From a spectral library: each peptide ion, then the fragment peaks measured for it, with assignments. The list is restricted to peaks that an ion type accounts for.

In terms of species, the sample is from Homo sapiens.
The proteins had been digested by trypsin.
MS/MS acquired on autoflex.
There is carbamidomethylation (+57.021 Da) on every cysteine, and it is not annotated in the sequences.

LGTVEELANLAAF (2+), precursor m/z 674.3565
237.120 -> I=20 = y2; 472.276 -> I=7 = a5
482.258 -> I=18 = b5-H2O; 500.262 -> I=9 = b5
629.311 -> I=18 = b6; 724.374 -> I=11 = b7-H2O
742.393 -> I=27 = b7; 795.415 -> I=8 = b8-H2O
813.436 -> I=19 = b8; 899.472 -> I=7 = a9
909.460 -> I=9 = b9-H2O; 910.448 -> I=21 = b9-NH3
927.475 -> I=100 = b9; 960.459 -> I=9 = y9-NH3
1040.565 -> I=22 = b10; 1094.583 -> I=10 = b11-NH3
1111.581 -> I=10 = b11
Posterior probability: 99%

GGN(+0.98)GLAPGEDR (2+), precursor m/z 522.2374
242.146 -> I=2 = internal GLA; 286.139 -> I=3 = internal N(+0.98)GL
287.094 -> I=2 = b4; 287.129 -> I=2 = y5²⁺
355.161 -> I=4 = internal APGE; 372.185 -> I=10 = a5
382.173 -> I=3 = b5-H2O; 400.178 -> I=7 = b5
419.178 -> I=2 = y3; 453.199 -> I=11 = b6-H2O
471.215 -> I=7 = b6; 476.215 -> I=2 = y4
513.235 -> I=2 = prec-H2O²⁺; 513.732 -> I=2 = prec-NH3²⁺
555.252 -> I=5 = y5-H2O; 556.233 -> I=7 = y5-NH3
573.260 -> I=100 = y5; 627.274 -> I=4 = y6-NH3
644.296 -> I=60 = y6; 757.383 -> I=16 = y7
814.396 -> I=13 = y8
Posterior probability: 95%

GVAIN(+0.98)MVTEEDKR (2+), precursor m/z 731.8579
228.131 -> I=18 = b3; 438.240 -> I=23 = b5-H2O
456.242 -> I=19 = b5; 553.247 -> I=20 = y9-NH3²⁺
569.273 -> I=14 = b6-H2O; 618.296 -> I=40 = y10²⁺
618.804 -> I=59 = y10²⁺+i; 636.300 -> I=13 = b12-NH3²⁺
653.814 -> I=41 = y11²⁺; 676.318 -> I=47 = y5
703.360 -> I=35 = y12²⁺; 777.370 -> I=100 = y6
876.457 -> I=26 = y7; 1007.474 -> I=51 = y8
1104.481 -> I=13 = y9-H2O; 1122.497 -> I=56 = y9
1235.607 -> I=11 = y10
Posterior probability: 99%